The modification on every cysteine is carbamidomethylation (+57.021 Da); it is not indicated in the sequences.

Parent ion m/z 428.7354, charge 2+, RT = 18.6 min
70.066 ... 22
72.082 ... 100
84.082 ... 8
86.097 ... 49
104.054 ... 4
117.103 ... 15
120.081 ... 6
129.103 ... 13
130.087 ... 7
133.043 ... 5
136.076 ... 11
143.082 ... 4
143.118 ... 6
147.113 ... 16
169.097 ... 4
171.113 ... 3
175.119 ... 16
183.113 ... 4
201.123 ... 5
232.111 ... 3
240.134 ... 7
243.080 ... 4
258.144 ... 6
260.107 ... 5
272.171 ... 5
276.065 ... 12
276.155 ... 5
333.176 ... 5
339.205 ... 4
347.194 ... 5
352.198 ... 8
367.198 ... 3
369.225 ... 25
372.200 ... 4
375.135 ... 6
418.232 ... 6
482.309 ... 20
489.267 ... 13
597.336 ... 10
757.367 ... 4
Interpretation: LPAEIEGK
Confidence: more likely than not, 80%
Other candidates: LPAEIGEK - less likely, 10%
The peaks leave doubt about the order of one residue pair.
Observed mass: 855.456 Da
Assignments (best match): y1 at 147.11, y3 at 333.18, y7^2 at 372.20, y1-H2O at 129.10, y1-NH3 at 130.09, imm(P) at 70.07, imm(K-NH3) at 84.08, imm(L/I) at 86.10

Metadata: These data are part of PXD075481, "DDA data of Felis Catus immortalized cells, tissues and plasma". Organism: Felis catus. Sample conditions: material: brain tissue; health: healthy. Enzyme: trypsin. The spectra come from Q Exactive HF, and fragmentation was by HCD.